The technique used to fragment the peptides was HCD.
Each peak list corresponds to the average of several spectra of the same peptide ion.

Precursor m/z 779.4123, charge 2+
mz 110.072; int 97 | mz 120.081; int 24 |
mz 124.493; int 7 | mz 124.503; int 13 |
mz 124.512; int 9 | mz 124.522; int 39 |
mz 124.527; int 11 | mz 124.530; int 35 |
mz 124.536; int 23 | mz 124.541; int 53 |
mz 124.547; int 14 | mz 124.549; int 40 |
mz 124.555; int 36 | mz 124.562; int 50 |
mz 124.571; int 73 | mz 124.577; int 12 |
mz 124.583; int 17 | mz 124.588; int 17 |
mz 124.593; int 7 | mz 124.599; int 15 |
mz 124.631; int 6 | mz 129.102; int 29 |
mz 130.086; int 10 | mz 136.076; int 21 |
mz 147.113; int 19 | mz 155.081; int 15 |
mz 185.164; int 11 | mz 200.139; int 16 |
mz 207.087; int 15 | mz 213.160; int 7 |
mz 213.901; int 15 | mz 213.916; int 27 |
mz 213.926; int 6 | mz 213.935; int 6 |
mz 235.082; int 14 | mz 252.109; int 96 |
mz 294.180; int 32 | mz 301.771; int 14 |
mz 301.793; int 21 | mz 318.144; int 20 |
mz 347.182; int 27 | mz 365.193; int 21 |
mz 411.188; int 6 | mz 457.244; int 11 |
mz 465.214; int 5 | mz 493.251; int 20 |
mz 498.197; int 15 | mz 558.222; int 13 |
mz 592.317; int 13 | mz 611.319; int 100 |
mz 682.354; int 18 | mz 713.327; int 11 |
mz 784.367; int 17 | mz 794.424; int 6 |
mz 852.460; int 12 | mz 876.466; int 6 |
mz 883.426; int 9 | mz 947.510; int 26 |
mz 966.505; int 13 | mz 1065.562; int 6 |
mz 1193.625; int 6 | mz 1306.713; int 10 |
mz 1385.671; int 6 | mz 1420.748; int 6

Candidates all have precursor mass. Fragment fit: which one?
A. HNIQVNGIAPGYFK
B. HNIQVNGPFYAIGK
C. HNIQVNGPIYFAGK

A, sequence HNIQVNGIAPGYFK.

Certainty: 99%
Explained peaks: {"110.072": "immonium H", "120.081": "immonium F", "129.102": "y1-H2O", "130.086": "y1-NH3", "136.076": "immonium Y", "147.113": "y1", "155.081": "int(PG)", "235.082": "b2-NH3", "252.109": "b2", "294.180": "y2", "318.144": "int(PGY)", "347.182": "b3-H2O", "365.193": "b3", "457.244": "y3", "465.214": "int(PGYF)", "493.251": "b4", "592.317": "b5", "611.319": "y5", "682.354": "y6", "852.460": "y8", "876.466": "b8", "947.510": "b9", "966.505": "y9", "1065.562": "y10", "1193.625": "y11", "1306.713": "y12", "1420.748": "y13"}